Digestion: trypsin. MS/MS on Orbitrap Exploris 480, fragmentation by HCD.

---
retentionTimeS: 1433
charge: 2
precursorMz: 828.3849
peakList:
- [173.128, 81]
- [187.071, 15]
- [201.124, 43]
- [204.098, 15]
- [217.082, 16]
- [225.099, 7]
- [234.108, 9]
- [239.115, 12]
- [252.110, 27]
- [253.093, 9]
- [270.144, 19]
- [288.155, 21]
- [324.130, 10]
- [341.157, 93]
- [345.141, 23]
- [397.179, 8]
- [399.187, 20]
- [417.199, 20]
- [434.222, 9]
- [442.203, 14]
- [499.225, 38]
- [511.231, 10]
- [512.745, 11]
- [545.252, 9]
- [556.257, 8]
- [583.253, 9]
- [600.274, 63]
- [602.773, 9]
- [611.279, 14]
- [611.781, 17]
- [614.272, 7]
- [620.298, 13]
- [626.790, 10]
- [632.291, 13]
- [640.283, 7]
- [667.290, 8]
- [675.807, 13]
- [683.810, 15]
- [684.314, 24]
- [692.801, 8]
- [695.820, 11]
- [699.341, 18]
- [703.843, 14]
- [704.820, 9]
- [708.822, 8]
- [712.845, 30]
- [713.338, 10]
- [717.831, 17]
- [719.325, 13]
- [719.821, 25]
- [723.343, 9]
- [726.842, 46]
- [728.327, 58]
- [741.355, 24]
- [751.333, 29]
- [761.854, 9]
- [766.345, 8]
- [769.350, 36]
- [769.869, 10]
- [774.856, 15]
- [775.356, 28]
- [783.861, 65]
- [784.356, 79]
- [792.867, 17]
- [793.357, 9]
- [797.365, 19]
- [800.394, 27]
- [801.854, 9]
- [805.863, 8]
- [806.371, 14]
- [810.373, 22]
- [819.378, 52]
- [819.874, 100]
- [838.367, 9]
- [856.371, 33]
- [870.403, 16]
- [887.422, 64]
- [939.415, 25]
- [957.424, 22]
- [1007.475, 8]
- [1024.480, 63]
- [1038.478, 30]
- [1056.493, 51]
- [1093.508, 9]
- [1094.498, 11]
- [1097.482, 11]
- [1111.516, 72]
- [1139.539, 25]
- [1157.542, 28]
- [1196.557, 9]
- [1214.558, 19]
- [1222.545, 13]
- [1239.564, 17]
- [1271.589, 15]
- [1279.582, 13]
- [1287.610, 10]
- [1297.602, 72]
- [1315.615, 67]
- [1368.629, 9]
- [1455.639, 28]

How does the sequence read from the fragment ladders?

Precursor at m/z 828.3849 and 2+, hence neutral mass 1654.755 Da.

The y series is read from the C-terminus and starts from water plus a proton (19.018):
y2 204.098: +185.080 = a gap that fits A + N, or G + Q (order open)
y3 341.157: +137.059 = H
y4 442.203: +101.046 = T
y5 499.225: +57.022 = G
y6 600.274: +101.049 = T
y7 699.341: +99.067 = V
y8 800.394: +101.053 = T
y9 887.422: +87.028 = S
y10 1024.480: +137.058 = H
y11 1111.516: +87.036 = S
y12 1239.564: +128.048 = Q
y14 1455.639: +216.075 = a gap that fits D + T, or E + S (order open)
End of the y ladder to MH+: 200.12 = a gap that fits L/I + S, or T + V (order open)

b series, N-terminal residue first, counted from a proton (1.007):
b2 201.124: +200.117 = a gap that fits L/I + S, or T + V (order open)
b3 288.155: +87.031 = S
b4 417.199: +129.044 = E
b5 545.252: +128.053 = Q
b6 632.291: +87.039 = S
b7 769.350: +137.059 = H
b8 856.371: +87.021 = S
b9 957.424: +101.053 = T
b10 1056.493: +99.069 = V
b11 1157.542: +101.049 = T
b12 1214.558: +57.016 = G
b13 1315.615: +101.057 = T
Step from the last b ion to MH+ less water: 322.14 = a gap (residues unknown)

The steps fix [200.117 Da]SEQSHSTVTGTH[185.080 Da], where a mass stands for residues that they leave open.

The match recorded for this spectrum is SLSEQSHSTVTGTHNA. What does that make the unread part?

Gap 200.117 -> SL (200.116)
Gap 185.080 -> NA (185.080)
The whole peptide comes to 1654.755 Da, against 1654.755 measured.

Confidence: 0.99
What each peak is:
y2	204.098
y3	341.157
y4	442.203
y5	499.225
y6	600.274
y7	699.341
y8	800.394
y9	887.422
y10	1024.480
y10^2	512.745
y11	1111.516
y11^2	556.257
y12	1239.564
y12^2	620.298
y13	1368.629
y14	1455.639
y14^2	728.327
b2	201.124
b3	288.155
b4	417.199
b5	545.252
b6	632.291
b7	769.350
b8	856.371
b9	957.424
b10	1056.493
b11	1157.542
b12	1214.558
b13	1315.615
b14^2	726.842
b15^2	783.861
y2-NH3	187.071
y3-NH3	324.130
y6-NH3	583.253
y9-NH3	870.403
y11-H2O	1093.508
y11-NH3	1094.498
y12-NH3	1222.545
y12-H2O^2	611.279
y12-NH3^2	611.781
y13-H2O^2	675.807
y14-H2O^2	719.325
y14-NH3^2	719.821
b3-H2O	270.144
b4-H2O	399.187
b6-H2O	614.272
b7-H2O	751.333
b8-H2O	838.367
b9-H2O	939.415
b10-H2O	1038.478
b11-H2O	1139.539
b12-H2O	1196.557
b13-H2O	1297.602
b14-H2O^2	717.831
b15-H2O^2	774.856
b15-NH3^2	775.356
a2	173.128
a7	741.355
a13	1287.610
precursor-H2O^2	819.378
precursor-NH3^2	819.874
internal SE	217.082
internal SH	225.099
internal TH	239.115
internal HN	252.110
internal SEQ	345.141
b15^2 isotope	784.356